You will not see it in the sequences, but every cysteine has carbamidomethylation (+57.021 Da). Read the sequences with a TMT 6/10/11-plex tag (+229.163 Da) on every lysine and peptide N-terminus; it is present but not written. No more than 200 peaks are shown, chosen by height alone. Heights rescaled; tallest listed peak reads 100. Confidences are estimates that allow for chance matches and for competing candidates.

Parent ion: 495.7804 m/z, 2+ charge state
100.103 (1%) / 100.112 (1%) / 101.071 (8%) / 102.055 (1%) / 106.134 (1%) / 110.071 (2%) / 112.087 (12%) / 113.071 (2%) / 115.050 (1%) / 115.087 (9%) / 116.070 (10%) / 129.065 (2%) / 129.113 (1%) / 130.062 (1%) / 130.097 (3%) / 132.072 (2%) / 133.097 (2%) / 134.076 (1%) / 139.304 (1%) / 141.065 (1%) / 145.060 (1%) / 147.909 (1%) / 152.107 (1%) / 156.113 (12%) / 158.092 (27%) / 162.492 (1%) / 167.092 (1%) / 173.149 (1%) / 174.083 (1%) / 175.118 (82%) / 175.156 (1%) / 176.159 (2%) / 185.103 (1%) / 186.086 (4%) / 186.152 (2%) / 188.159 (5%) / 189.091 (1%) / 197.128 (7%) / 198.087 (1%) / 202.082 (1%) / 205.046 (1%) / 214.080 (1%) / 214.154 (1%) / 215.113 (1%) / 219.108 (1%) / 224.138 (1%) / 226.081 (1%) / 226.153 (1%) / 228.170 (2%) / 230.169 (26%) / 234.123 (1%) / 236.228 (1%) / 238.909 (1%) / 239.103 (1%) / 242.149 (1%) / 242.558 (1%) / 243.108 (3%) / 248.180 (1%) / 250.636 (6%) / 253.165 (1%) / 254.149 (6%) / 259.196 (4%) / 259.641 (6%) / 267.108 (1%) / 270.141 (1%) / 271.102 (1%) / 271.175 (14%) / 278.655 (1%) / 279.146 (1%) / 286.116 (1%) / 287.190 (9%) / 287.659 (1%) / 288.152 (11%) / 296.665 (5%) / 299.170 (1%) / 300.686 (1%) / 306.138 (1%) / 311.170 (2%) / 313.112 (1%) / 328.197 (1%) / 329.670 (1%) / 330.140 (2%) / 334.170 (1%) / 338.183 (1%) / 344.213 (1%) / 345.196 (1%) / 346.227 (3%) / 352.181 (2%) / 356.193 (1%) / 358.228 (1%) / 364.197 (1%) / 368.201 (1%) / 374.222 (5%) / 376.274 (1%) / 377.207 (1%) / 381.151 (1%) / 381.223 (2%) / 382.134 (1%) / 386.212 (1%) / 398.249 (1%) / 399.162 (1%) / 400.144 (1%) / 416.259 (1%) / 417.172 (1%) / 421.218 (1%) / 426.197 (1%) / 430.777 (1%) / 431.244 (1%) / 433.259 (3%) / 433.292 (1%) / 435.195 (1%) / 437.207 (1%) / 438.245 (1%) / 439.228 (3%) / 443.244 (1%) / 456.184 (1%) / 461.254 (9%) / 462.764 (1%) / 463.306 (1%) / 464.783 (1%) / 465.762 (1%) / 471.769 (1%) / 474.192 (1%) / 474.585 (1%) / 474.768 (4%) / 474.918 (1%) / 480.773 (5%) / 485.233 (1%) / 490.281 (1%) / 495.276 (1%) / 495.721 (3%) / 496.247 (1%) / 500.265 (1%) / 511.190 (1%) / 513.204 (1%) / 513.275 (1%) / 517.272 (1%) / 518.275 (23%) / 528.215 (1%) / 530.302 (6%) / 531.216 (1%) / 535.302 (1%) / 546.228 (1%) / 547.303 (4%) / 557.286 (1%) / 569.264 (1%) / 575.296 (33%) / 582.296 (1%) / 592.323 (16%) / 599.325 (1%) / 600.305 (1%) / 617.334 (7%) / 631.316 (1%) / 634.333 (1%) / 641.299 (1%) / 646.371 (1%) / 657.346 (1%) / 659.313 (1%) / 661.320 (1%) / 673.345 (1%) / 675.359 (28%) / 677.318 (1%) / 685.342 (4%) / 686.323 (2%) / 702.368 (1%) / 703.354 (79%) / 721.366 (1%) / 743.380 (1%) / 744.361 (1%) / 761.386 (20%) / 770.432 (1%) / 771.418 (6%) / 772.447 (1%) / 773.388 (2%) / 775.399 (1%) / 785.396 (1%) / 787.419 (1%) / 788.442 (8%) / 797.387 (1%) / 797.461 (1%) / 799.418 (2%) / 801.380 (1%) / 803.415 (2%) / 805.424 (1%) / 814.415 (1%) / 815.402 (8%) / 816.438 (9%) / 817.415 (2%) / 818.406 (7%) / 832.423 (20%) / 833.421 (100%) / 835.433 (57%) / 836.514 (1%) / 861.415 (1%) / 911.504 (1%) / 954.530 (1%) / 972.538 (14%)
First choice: GSSGGQLR
Reliability: high
Modifications: only the fixed ones | Calculated monoisotopic mass: 989.5457 Da | Backbone bonds with an ion: 7 of 7 | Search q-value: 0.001 | Taxon: Nematostella vectensis
Peak identities:
Imm-Q 101.071
Imm-R-NH3 112.087
internal GG 115.050
Imm-R 129.113
internal SG 145.060
y1-NH3 158.092
y1 175.118
internal GQ 186.086
internal SGG 202.082
internal QL-CO 214.154
tag ion 230.169
internal QL 242.149
internal GGQ 243.108
a1 259.196
y2-NH3 271.175
b1 287.190
internal GQL 299.170
internal SGGQ 330.140
a2 346.227
internal GGQL 356.193
b2 374.222
y3-H2O 398.249
y3 416.259
a3 433.259
b3-H2O 443.244
b3 461.254
a4 490.281
b4-H2O 500.265
y5-NH3 513.275
b4 518.275
y5 530.302
a5 547.303
b5-H2O 557.286
b5 575.296
y6-H2O 599.325
y6-NH3 600.305
y6 617.334
a6 675.359
b6-H2O 685.342
b6-NH3 686.323
b6 703.354
a7 788.442
b7-NH3 799.418
b7 816.438

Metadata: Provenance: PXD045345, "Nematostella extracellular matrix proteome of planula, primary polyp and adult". Origin (species): Nematostella vectensis. Experimental condition: material: decellularized mesoglea (extracellular matrix). Digestion enzyme: trypsin. Acquisition was done on Q Exactive.